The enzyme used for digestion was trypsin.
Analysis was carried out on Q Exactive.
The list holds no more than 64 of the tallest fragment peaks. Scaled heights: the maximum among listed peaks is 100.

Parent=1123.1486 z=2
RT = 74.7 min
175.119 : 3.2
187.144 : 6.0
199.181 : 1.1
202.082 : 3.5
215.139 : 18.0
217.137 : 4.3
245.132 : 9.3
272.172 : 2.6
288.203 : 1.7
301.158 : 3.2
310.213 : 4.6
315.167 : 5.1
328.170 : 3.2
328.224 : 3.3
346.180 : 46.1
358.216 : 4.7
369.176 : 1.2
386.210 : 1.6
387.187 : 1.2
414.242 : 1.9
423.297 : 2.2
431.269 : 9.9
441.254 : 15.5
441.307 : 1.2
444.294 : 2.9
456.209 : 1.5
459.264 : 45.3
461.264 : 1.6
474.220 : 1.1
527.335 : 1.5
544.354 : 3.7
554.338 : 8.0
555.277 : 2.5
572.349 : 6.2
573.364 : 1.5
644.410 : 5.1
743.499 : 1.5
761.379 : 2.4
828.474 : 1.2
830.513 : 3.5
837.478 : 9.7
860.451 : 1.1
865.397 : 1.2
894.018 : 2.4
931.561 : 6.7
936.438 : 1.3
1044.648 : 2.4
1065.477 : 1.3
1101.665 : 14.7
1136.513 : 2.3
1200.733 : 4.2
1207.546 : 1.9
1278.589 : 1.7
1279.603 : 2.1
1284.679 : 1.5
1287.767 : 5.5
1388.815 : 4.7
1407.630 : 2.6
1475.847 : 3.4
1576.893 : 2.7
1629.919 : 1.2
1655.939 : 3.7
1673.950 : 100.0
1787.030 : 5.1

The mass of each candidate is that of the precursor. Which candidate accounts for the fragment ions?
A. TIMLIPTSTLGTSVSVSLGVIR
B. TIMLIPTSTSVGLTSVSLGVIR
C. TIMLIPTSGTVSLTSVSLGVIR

Selected: B, TIMLIPTSTSVGLTSVSLGVIR. Matched b and y ions stand at 18 for A, 21 for B and 19 for C.

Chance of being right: 0.99
Fragment annotation: {"y1": 175.119, "a2": 187.144, "b2": 215.139, "internal IM-CO": 217.137, "internal IM": 245.132, "y2": 288.203, "b3-H2O": 328.170, "b3": 346.180, "internal IML": 358.216, "internal PTST": 387.187, "a4": 431.269, "b4-H2O": 441.254, "y4": 444.294, "b4": 459.264, "internal PTSTS": 474.220, "a5": 544.354, "b5-H2O": 554.338, "b5": 572.349, "y6": 644.410, "y17-H2O++": 828.474, "y8": 830.513, "y17++": 837.478, "y18++": 894.018, "y9": 931.561, "y10": 1044.648, "y11": 1101.665, "y12": 1200.733, "y13": 1287.767, "y14": 1388.815, "y15": 1475.847, "y16": 1576.893, "y17-H2O": 1655.939, "y17": 1673.950, "y18": 1787.030}